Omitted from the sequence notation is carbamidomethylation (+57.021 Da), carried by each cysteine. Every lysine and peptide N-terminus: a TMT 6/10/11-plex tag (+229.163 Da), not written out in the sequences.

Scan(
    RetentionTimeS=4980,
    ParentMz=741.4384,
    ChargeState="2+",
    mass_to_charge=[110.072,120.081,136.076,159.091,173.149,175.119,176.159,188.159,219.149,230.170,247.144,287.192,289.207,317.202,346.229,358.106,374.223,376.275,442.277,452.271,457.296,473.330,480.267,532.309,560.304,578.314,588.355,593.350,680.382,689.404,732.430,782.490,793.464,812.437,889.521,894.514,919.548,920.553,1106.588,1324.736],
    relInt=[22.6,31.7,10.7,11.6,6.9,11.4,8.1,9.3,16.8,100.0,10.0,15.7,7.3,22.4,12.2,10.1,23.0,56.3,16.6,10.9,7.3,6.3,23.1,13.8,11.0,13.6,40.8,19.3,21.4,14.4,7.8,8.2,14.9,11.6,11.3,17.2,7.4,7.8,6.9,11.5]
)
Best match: SYLSLTPDK
Chance of being right: 0.90
Calculated monoisotopic mass: 1480.8543 Da
Matched intensity: 56%
Backbone bonds with an ion: 7 of 8
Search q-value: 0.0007
Precursor neutral mass: 1480.862 Da
Termini: one end was not made by the enzyme
Order taken from the database: P7-D8
Peak labels: {"230.170": "cleaved tag", "376.275": "y1", "588.355": "y3", "480.267": "b2", "317.202": "b1", "680.382": "b4", "593.350": "b3", "894.514": "b6", "793.464": "b5", "689.404": "y4", "889.521": "y6", "452.271": "a2", "136.076": "imm Y", "732.430": "prec-H2O++", "289.207": "a1", "1106.588": "b8"}

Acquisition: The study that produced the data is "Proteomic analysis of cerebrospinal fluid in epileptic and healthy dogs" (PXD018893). Derived from Canis lupus familiaris. Digestion: trypsin. Mass spectrometer used: Q Exactive Plus.